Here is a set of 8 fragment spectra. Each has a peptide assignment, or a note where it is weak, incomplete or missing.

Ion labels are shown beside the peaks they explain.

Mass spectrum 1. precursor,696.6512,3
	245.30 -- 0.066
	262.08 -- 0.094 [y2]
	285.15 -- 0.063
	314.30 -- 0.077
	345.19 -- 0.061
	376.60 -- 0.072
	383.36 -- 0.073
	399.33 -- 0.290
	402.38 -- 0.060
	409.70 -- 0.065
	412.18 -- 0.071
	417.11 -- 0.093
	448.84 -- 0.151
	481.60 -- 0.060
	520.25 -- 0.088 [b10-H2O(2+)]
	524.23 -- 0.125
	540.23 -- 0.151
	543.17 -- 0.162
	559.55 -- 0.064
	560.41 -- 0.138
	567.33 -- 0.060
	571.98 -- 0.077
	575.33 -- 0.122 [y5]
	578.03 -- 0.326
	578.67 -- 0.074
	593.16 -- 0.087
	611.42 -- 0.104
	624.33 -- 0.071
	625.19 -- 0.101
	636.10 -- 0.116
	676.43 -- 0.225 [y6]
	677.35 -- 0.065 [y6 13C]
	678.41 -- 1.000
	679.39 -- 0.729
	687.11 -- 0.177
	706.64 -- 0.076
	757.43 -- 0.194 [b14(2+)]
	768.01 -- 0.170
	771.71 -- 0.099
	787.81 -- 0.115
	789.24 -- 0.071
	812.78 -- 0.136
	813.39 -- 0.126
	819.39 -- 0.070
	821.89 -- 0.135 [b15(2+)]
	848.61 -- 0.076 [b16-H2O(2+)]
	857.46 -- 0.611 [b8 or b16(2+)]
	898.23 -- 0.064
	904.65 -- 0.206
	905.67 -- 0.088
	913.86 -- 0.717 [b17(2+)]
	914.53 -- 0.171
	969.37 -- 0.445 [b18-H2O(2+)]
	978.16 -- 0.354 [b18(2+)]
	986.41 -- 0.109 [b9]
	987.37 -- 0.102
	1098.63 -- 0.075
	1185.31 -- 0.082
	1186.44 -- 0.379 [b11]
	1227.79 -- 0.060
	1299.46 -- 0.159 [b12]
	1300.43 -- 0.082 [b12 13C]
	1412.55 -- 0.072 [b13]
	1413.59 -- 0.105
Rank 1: AADLFTS[Phospho]AEAELLTEALQD - low; AADLFT[Phospho]SAEAELLTEALQD - low
Localization is not certain.

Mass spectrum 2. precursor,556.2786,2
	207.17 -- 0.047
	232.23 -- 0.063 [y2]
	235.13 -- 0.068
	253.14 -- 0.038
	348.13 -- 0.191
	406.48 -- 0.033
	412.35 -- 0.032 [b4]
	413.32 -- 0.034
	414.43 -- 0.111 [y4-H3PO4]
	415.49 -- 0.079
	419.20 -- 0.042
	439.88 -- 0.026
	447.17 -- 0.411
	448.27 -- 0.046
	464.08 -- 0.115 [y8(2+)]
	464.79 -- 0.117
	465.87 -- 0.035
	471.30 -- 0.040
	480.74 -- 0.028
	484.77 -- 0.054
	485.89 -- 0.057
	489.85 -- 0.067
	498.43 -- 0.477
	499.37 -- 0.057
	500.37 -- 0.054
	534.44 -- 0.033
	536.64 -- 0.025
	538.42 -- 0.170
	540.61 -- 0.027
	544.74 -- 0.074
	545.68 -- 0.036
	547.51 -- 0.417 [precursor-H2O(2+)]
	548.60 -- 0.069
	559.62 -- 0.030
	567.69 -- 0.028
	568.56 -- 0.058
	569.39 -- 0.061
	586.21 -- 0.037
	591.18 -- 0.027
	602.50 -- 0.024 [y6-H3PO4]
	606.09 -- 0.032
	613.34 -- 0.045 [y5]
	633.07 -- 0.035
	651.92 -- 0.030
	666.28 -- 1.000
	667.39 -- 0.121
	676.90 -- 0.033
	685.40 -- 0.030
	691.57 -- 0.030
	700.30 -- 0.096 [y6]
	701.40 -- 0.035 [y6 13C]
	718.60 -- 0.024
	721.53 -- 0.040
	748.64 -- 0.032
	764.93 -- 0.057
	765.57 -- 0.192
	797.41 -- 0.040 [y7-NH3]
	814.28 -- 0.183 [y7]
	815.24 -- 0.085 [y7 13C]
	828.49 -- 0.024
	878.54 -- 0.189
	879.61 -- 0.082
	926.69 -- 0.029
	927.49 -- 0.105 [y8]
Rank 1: ALLNSTS[Phospho]IGR - moderate; ALLNST[Phospho]SIGR - very low
Localization is not certain.

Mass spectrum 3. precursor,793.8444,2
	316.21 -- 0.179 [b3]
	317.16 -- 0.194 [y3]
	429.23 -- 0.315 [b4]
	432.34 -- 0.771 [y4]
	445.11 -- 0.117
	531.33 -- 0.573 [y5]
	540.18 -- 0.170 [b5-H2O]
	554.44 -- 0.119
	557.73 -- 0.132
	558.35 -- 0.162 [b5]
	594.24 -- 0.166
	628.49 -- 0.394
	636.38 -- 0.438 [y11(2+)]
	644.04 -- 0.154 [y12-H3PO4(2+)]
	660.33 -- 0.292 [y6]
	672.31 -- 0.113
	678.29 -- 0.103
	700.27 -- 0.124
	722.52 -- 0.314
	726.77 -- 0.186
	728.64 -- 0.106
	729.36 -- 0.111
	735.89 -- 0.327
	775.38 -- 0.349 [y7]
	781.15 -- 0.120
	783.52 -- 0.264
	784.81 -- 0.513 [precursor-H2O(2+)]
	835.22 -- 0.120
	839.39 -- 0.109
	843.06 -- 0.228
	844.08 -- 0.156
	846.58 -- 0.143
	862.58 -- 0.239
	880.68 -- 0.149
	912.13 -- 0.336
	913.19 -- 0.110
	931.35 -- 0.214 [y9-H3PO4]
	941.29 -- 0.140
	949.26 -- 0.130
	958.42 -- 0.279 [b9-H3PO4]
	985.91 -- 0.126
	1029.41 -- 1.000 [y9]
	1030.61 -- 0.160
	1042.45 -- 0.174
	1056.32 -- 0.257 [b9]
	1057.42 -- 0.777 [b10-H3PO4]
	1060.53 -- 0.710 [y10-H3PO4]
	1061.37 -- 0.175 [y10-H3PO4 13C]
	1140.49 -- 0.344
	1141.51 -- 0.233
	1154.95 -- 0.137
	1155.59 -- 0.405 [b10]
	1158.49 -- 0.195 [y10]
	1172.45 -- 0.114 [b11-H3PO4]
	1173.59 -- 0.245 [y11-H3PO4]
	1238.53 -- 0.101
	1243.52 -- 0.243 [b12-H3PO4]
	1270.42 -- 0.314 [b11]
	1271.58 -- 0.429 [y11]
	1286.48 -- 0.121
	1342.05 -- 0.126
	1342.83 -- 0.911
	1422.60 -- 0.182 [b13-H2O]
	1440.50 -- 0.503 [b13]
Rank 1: SDILES[Phospho]SDEVDAVK - high; SDILESS[Phospho]DEVDAVK - very low
Localization is not certain.
Order not fixed by the main ion series: S1-I3, S6-S7, A12-V13

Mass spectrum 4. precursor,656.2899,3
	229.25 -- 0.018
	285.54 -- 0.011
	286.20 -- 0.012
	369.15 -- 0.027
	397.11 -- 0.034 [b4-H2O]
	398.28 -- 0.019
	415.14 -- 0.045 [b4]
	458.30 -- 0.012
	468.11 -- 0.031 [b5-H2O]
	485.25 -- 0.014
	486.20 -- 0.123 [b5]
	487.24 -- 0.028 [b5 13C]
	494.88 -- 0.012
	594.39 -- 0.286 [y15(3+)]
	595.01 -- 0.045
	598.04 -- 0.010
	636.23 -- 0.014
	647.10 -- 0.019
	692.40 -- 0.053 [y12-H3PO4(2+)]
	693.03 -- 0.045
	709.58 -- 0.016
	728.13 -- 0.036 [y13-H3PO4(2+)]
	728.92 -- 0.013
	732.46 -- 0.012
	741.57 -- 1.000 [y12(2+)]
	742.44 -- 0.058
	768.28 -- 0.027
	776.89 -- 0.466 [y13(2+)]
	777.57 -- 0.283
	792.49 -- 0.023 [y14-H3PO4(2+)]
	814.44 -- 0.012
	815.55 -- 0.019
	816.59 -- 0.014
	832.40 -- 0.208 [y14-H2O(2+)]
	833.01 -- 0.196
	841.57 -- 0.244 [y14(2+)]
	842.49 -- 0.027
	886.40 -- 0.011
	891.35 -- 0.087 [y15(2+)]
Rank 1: ADVEAPEM[Oxidation]PNVARQS[Phospho]EK - high
Order not fixed by the main ion series: A1-D2, P6-K17

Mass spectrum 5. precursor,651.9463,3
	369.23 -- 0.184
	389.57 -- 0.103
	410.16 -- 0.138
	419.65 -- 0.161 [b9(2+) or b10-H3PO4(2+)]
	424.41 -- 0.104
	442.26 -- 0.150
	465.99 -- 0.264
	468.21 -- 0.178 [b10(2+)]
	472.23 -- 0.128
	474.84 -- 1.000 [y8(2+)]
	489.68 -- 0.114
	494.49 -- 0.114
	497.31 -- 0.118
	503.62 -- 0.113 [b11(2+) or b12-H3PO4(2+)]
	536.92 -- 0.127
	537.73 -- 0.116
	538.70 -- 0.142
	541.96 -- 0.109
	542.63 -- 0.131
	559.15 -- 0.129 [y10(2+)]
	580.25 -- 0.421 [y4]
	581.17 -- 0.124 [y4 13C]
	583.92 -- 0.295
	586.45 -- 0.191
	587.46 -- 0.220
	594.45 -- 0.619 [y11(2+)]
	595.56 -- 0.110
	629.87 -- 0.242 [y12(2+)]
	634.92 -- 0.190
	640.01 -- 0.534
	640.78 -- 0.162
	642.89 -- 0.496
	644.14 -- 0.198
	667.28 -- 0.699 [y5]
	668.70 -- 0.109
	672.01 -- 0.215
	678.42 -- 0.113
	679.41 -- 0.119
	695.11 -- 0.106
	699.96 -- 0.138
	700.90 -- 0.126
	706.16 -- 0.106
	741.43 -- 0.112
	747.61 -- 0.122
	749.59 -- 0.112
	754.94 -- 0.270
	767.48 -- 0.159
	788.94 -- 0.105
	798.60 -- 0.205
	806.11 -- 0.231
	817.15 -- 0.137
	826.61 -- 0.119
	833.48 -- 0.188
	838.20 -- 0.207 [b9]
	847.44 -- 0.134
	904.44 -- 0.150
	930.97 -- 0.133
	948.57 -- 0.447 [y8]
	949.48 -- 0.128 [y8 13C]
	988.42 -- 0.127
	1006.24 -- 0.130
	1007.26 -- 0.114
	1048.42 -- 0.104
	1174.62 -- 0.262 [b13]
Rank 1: GSDS[Phospho]PATAAPAPALSEM[Oxidation]ER - moderate; GS[Phospho]DSPATAAPAPALSEM[Oxidation]ER - very low
Localization is not certain.

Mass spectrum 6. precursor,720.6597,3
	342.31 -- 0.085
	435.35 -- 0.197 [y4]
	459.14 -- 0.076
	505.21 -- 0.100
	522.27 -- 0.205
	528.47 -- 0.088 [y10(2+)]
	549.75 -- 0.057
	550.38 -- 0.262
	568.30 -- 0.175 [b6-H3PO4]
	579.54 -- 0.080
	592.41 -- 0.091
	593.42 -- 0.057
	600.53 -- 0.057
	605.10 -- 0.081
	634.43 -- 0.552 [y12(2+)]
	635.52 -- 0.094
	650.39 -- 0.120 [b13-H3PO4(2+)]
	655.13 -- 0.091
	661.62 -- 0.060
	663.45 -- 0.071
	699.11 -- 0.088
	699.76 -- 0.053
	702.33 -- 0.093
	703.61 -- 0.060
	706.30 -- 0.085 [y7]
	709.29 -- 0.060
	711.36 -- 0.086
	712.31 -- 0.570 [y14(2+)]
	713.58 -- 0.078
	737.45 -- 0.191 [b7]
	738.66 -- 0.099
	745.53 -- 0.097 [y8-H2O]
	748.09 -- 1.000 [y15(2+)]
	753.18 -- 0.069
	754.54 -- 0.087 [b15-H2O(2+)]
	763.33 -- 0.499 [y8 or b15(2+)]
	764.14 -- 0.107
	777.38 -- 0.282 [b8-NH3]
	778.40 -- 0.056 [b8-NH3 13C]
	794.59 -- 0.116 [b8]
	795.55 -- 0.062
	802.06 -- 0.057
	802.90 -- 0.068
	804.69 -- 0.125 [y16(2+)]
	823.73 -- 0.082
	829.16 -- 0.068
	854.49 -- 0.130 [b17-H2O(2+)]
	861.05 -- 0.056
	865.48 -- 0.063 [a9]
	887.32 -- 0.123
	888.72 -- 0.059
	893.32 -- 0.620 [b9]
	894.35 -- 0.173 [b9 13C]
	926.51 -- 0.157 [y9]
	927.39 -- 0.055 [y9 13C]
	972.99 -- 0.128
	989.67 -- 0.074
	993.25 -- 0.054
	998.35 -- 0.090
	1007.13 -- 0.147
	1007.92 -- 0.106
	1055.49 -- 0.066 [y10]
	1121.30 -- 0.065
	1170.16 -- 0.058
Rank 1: VSS[Phospho]QALAGVPDEYGASLC[Carbamidomethyl]GAK - low; VS[Phospho]SQALAGVPDEYGASLC[Carbamidomethyl]GAK - low
Localization is not certain.

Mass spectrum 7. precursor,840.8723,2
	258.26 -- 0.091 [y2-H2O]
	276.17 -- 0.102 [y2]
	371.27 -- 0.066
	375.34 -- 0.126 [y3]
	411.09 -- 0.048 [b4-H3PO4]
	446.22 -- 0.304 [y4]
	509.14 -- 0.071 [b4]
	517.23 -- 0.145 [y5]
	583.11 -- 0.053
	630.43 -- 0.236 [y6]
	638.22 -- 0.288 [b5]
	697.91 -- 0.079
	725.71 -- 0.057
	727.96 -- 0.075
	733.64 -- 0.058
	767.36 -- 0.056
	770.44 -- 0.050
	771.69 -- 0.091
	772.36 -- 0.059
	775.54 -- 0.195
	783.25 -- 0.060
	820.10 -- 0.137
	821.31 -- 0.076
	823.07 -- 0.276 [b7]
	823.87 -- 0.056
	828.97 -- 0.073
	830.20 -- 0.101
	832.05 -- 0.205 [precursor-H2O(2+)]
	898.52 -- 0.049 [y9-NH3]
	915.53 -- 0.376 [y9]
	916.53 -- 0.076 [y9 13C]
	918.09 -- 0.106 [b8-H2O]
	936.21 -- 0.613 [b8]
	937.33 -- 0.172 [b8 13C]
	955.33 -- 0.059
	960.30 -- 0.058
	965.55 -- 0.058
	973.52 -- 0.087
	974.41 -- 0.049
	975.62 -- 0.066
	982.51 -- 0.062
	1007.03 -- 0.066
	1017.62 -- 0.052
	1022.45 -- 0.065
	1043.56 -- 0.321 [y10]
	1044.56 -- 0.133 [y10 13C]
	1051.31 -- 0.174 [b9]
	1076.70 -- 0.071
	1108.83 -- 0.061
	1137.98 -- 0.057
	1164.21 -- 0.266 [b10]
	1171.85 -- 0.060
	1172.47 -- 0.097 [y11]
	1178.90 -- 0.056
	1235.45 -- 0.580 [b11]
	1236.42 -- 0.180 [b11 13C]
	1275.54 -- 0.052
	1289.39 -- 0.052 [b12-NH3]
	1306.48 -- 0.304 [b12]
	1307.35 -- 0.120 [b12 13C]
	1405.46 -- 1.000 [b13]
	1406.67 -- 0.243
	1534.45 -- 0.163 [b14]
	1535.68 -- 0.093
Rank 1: [Gln->pyro-Glu]-QS[Phospho]TEEQGLDLAAVEK - moderate; [Gln->pyro-Glu]-QST[Phospho]EEQGLDLAAVEK - very low
Localization is not certain.

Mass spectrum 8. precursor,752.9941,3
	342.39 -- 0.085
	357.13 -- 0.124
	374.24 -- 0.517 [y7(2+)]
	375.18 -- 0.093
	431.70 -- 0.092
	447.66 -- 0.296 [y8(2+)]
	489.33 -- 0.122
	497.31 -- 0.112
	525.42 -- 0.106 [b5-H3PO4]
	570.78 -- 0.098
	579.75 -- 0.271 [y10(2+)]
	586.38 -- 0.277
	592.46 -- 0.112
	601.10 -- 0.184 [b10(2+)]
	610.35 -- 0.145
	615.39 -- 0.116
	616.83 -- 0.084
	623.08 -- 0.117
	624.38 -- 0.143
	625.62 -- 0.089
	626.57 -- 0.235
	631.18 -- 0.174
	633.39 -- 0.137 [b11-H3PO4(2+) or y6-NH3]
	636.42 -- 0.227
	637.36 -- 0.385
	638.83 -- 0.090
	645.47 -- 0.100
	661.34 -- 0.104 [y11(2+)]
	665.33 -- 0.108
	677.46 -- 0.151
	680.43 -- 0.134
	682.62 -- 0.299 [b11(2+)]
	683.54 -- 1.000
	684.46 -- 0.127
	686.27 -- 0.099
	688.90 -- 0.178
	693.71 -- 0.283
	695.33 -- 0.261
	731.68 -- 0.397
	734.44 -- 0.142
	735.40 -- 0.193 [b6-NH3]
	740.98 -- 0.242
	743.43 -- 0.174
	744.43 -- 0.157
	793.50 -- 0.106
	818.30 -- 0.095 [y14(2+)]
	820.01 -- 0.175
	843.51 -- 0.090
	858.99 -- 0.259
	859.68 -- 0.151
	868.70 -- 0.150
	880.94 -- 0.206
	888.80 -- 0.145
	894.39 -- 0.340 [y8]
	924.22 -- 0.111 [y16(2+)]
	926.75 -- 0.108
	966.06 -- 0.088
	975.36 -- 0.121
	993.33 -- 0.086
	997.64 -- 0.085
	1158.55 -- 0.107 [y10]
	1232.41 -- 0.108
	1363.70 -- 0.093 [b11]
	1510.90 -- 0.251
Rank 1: RSS[Phospho]IVEPSYTYM[Oxidation]PPGSSM[Oxidation]R - low; RS[Phospho]SIVEPSYTYM[Oxidation]PPGSSM[Oxidation]R - low; RSSIVEPS[Phospho]YTYM[Oxidation]PPGSSM[Oxidation]R - very low
Localization is not certain.

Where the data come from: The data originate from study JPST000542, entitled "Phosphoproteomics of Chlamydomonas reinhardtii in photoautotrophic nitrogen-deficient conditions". Protease: trypsin. Spectra were acquired on LTQ Orbitrap. Low-resolution MS/MS; allow 0.5 m/z on fragment masses.